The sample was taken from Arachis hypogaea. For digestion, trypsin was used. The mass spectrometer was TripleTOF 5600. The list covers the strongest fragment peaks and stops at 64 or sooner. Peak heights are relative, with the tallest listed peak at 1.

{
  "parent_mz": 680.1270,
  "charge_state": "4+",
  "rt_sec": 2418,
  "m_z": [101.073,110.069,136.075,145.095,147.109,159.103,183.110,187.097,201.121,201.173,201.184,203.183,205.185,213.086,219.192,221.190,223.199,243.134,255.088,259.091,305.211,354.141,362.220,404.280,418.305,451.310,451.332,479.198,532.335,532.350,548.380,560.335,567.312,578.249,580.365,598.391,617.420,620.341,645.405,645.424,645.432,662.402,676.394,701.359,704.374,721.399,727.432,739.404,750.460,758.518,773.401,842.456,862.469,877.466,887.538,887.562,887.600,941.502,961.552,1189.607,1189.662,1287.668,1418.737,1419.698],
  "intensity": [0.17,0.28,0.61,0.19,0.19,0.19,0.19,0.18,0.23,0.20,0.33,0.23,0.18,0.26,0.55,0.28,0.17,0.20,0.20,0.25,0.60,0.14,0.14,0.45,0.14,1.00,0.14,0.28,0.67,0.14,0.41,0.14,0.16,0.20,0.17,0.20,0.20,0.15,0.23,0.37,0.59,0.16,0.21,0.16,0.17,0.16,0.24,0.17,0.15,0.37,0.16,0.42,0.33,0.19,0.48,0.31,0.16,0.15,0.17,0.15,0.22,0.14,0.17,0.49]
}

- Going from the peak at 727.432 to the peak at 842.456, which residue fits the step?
  The gap equals 115.024 and corresponds to asparagine (N) with deamidation, which has a residue mass of 115.027.

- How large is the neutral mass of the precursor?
  Multiplying (m/z − 1.00728) by 4 gives a neutral mass of 2716.479 Da.

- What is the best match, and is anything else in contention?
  {"[iTRAQ8plex]-VQLLEIAQVPDEHVN[Deamidated]EFK[iTRAQ8plex]": "almost certain, 99%"}

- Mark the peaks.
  [(110.069, "imm. H"), (305.211, "cleaved tag"), (404.280, "b1"), (451.310, "y1"), (532.335, "b2"), (598.391, "y2"), (617.420, "a3"), (645.424, "b3"), (701.359, "y9-H2O++"), (727.432, "y3"), (758.518, "b4"), (842.456, "y4"), (887.562, "b5"), (1189.607, "y7-H2O"), (1419.698, "y9")]

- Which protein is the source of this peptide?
  UTP--glucose-1-phosphate uridylyltransferase (Ahy_A03g011249, A0A445DQ58), residues 273 to 290 (shared; other genes: 2).